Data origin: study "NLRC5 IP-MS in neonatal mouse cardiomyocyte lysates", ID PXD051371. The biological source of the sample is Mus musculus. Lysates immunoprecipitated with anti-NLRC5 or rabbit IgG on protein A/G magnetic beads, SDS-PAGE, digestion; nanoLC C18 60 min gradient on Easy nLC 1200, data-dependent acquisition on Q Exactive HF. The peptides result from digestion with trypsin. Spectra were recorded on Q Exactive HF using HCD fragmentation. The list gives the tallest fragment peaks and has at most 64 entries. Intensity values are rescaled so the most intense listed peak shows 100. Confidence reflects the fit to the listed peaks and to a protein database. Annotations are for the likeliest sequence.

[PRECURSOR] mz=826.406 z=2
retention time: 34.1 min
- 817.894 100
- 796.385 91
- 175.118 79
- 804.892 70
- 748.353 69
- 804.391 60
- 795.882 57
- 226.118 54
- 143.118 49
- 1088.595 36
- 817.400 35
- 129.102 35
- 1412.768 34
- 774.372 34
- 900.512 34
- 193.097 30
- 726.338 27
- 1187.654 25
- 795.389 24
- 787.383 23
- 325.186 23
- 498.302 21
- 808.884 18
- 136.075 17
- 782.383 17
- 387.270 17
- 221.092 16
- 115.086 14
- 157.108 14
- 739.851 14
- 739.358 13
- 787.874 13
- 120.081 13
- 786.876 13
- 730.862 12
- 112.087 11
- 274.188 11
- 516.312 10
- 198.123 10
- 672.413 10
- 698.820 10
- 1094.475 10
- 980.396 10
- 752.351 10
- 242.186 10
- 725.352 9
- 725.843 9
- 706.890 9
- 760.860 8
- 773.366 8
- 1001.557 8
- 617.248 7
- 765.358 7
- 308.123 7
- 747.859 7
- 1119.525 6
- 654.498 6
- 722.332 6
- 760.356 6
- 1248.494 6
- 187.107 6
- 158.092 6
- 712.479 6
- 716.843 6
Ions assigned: 112.087 is R-NH3 immonium; 120.081 is F immonium; 136.075 is Y immonium; 157.108 is y1-H2O; 158.092 is y1-NH3; 175.118 is y1; 193.097 is a2; 221.092 is b2; 274.188 is y2; 308.123 is b3; 387.270 is y3; 498.302 is y4-H2O; 516.312 is y4; 672.413 is y5; 817.400 is precursor-H2O 2+; 817.894 is precursor-NH3 2+; 980.396 is b9
Top candidate: GYSFTTTAEREIVR with a sodium ion in place of a proton (+21.982 Da) (unlocalised) - 90%
Observed mass: 1650.797 Da